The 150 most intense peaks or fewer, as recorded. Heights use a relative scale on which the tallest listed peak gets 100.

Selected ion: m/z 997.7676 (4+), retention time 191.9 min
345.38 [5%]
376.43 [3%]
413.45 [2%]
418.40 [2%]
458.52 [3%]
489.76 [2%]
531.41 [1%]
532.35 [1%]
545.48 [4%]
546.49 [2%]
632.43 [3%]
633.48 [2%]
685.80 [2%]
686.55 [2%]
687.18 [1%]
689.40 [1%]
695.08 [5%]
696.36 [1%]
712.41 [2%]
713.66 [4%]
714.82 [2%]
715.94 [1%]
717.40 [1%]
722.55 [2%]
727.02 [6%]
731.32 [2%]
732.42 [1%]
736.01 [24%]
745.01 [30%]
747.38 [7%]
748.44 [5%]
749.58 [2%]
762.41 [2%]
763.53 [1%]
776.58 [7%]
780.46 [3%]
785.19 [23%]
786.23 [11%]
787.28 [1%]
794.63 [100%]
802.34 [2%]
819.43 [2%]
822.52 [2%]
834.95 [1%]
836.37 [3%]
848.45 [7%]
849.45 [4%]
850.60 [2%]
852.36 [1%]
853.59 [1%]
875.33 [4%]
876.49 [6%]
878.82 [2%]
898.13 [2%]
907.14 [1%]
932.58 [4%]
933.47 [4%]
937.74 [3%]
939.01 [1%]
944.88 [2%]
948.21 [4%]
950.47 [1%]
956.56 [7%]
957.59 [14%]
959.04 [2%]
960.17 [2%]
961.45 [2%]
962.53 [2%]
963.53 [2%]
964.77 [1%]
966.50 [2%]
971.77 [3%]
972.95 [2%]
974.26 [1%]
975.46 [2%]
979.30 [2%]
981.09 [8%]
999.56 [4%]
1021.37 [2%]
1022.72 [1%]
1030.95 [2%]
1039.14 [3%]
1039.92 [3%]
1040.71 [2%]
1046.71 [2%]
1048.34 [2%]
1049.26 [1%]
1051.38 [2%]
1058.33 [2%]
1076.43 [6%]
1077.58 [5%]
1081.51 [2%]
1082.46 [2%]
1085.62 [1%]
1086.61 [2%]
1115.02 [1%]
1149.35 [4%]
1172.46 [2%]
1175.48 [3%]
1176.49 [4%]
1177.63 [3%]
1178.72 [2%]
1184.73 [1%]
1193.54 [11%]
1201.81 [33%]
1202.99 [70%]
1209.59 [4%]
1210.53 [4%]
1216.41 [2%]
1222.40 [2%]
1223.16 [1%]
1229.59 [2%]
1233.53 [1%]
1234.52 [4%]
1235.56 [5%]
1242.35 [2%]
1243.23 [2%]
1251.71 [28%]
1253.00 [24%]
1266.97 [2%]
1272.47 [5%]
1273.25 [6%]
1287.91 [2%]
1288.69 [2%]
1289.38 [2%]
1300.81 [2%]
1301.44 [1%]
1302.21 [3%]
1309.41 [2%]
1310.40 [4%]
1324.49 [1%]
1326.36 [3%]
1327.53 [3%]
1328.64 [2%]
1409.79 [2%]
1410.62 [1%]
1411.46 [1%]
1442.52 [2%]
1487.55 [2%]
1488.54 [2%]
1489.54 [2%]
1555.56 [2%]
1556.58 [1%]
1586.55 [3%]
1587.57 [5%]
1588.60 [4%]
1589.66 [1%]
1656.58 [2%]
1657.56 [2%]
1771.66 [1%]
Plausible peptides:
* DDK[TMT6plex]ESAPISDTVVPEVPQLTDLSFVDITDSSIGLR (99%)
Elemental formula: C171[13C]4H284N41[15N]O63 | Mass error: -0.0 ppm | Matched intensity: 18% | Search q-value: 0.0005 | From protein: Fibronectin (Fn1, P11276) | Taxon: Mus musculus | Measured neutral mass: 3987.041 Da | Order not shown by the fragments: D1-A6, P7-V13, P14-V16, P17-T20, D21-F24, S31-I32, G33-R35
Peak assignments: y3 +GLR at 345.38, y5 +SI at 545.48, y6 +S at 632.43, y7 +D at 747.38, y8 +T at 848.45, y9 +I at 961.45, y10 +D at 1076.43, y11 +V at 1175.48, y15++ at 819.43, y19++ at 1039.14, y22++ +PEV at 1201.81, b6 at 875.33, b16++ at 956.56, y22-NH3++ at 1193.54, b13-H2O++ at 785.19, y5 iso1 at 546.49, y8 iso1 at 849.45

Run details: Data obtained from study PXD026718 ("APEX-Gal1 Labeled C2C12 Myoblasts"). Origin (species): Mus musculus. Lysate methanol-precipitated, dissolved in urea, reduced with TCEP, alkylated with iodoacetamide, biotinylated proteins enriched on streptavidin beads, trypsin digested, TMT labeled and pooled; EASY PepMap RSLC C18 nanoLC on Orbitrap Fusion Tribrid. Experimental condition: strain: C2C12; material: myoblast cells; treatment: APEX-galectin-1 proximity labeling; extract: streptavidin enrichment of biotinylated proteins. The protease used was trypsin. Spectra were recorded on Orbitrap Fusion using CID fragmentation. Expect fragment mass errors of up to 0.5 m/z.